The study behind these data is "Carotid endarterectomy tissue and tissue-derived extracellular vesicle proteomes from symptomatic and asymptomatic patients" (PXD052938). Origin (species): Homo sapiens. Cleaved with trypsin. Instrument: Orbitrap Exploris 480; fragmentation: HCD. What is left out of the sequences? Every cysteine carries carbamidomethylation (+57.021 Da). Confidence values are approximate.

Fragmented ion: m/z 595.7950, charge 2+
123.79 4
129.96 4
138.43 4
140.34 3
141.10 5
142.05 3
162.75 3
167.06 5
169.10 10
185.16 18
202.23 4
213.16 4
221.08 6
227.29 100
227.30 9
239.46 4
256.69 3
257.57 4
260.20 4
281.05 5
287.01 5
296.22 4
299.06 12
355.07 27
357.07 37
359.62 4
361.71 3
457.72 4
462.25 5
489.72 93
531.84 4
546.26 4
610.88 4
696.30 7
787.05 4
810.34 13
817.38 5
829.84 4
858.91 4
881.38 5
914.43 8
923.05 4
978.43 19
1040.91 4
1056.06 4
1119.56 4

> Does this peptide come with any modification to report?
Yes, as follows: oxidation on M7.

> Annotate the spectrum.
y6 (696.30); y7 (810.34); y8 (881.38); y9 (978.43); y9++ (489.72); y10++ (546.26); b2 (213.16); y8-CH4SO (817.38); y9-CH4SO (914.43); y9-CH4SO++ (457.72); a2 (185.16)

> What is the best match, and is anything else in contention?
VLPANSM(ox)AESR, 0.99

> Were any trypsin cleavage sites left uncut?
None were missed.